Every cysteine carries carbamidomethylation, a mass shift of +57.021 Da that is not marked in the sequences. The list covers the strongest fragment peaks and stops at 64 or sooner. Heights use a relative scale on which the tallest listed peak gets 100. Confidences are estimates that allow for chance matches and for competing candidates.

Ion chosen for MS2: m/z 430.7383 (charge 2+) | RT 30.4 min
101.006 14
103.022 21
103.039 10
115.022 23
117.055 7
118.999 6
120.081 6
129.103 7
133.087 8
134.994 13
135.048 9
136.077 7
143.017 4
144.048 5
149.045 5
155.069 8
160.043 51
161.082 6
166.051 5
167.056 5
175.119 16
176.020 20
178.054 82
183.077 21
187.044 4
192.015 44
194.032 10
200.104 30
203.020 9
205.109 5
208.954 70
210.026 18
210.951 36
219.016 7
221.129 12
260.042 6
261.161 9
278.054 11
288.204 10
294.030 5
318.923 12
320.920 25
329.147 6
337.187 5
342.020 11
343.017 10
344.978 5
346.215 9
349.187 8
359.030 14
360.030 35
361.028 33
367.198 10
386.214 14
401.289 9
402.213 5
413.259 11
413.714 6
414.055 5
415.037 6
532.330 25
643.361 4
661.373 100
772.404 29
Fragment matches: {"y1": 175.119, "b2-NH3": 183.077, "b2": 200.104, "y2": 288.204, "b3": 329.147, "y6-H2O²⁺": 386.214, "y3": 401.289, "y4": 532.330, "y5-H2O": 643.361, "y5": 661.373, "y6-NH3": 772.404}
Proposed sequence: AQEMLLR, probability 0.98
PTMs: none | Elemental formula: C36H65N11O11S | Calculated mass: 859.4586 Da | Error: +4.0 ppm | Measured neutral mass: 859.462 Da | Peptide ends: one end was not made by the enzyme

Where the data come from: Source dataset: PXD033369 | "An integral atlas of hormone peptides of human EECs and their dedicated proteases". Taxon: Homo sapiens. Lysates: urea lysis, methanol/chloroform peptide extraction; supernatants acidified. Reduction/alkylation, Oasis HLB SPE. Nano-LC C18 (Poroshell 50 cm), 95 min gradient, Orbitrap Exploris 480 DDA, stepped HCD. Experimental condition: genotype: PCSK2 knockout. Digestion of the proteins employed trypsin. Run on Orbitrap Exploris 480.